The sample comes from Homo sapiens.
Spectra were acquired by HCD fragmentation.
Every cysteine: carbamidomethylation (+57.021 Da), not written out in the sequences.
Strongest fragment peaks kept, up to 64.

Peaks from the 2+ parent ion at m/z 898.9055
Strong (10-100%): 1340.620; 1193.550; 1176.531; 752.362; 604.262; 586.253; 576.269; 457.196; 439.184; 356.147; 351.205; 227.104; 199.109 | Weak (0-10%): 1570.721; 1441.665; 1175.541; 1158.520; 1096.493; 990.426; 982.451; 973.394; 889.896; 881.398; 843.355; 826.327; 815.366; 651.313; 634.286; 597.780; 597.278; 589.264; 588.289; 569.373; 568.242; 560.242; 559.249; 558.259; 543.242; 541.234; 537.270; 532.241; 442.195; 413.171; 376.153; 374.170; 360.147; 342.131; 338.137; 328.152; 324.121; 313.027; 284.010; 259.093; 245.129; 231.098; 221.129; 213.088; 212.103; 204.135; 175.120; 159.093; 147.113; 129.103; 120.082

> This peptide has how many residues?
16 amino acid residues.

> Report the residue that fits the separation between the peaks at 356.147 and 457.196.
A difference of 101.049 is observed; it matches threonine (T), residue mass 101.048.

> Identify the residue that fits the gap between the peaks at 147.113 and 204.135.
They sit 57.022 apart, and that matches glycine (G) (residue mass 57.021).

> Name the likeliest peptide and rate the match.
  PEETFPNTETNGEFGK (0.99)

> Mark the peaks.
1193.550 [y11], 356.147 [b3], 227.104 [b2], 457.196 [b4], 576.269 [a5], 586.253 [b5-H2O], 199.109 [a2], 439.184 [b4-H2O], 1340.620 [y12], 1176.531 [y11-NH3], 604.262 [b5], 351.205 [y3], 752.362 [y7], 881.398 [y8], 1175.541 [y11-H2O], 1441.665 [y13], 204.135 [y2], 120.082 [imm(F)], 982.451 [y9], 1096.493 [y10], 651.313 [y6], 537.270 [y5], 1570.721 [y14], 889.896 [p-H2O^2], 129.103 [y1-H2O], 213.088 [internal ET-H2O], 597.780 [y11^2 iso1], 147.113 [y1], 597.278 [y11^2], 328.152 [a3], 231.098 [internal ET], 442.195 [internal PNTE], 245.129 [internal FP], 212.103 [internal PN], 338.137 [b3-H2O], 543.242 [internal PNTET], 815.366 [b7], 634.286 [y6-NH3], 259.093 [internal EE]